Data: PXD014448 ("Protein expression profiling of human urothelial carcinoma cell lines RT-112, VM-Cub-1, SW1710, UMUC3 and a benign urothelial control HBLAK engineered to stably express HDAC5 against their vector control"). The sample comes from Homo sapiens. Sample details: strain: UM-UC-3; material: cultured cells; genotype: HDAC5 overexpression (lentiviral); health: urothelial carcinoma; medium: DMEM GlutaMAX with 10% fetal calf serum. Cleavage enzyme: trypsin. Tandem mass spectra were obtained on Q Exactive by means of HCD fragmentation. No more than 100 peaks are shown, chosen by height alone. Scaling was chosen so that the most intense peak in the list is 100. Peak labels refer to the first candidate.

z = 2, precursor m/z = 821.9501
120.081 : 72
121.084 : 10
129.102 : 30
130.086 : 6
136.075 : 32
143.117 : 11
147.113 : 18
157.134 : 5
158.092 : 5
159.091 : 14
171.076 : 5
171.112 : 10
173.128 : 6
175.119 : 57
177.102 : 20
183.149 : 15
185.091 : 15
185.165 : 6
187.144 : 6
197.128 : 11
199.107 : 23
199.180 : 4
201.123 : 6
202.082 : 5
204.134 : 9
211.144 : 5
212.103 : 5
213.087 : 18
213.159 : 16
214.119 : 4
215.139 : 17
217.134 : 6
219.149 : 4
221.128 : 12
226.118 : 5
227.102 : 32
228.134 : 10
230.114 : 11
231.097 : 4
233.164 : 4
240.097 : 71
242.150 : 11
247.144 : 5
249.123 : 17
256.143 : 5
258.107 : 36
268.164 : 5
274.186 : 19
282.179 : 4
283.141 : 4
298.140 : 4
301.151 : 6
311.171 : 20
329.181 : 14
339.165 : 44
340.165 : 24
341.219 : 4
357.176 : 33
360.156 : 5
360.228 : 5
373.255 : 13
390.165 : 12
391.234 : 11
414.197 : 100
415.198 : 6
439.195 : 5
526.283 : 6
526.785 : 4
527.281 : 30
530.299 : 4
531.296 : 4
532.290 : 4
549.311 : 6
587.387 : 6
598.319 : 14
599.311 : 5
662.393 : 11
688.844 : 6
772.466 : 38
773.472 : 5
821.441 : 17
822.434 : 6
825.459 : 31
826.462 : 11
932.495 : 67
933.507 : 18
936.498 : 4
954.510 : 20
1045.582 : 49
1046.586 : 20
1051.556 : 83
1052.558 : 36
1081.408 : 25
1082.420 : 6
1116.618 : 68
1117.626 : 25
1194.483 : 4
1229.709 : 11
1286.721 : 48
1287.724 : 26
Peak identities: y1 +R at 175.119, y2 +V at 274.186, y3 +V at 373.255, y5 +TL at 587.387, y7 +GQ at 772.466, y8 +C[+57.0215] at 932.495, y9 +L at 1045.582, y10 +A at 1116.618, y11 +L at 1229.709, y12 +G at 1286.721, b2 +[+42.0106]-AG at 171.076, b3 +S at 258.107, b4 +V at 357.176, b5 +G at 414.197, b6 +L at 527.281, b7 +A at 598.319, y1-NH3 at 158.092, b3-H2O at 240.097, b4-H2O at 339.165, a3 at 230.114, a4 at 329.181, internal GL-CO at 143.117, internal GL at 171.112, internal LV-CO at 185.165, internal TL-CO at 187.144, internal TL-H2O at 197.128, internal LV at 213.159, internal TL at 215.139, internal GLA at 242.150, internal GSVG at 301.151, internal VGLA at 341.219, b5 iso1 at 415.198, y7 iso1 at 773.472, y9 iso1 at 1046.586, y10 iso1 at 1117.626, y12 iso1 at 1287.724
Possible identities: {"[+42.0106]-AGSVGLALC[+57.0215]GQTLVVR": "secure, 99%"}
Mods: acetylation on the N-terminus and carbamidomethylation on C9
Elemental formula: C70H123N21O22S
Theoretical neutral mass: 1641.8872 Da
Error: -1.0 ppm
Backbone bonds with an ion: 12 of 15
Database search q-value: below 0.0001
Protein match: tRNA (guanine-N(7)-)-methyltransferase non-catalytic subunit WDR4 (WDR4, P57081)
Taxon: Homo sapiens
Measured neutral mass: 1641.886 Da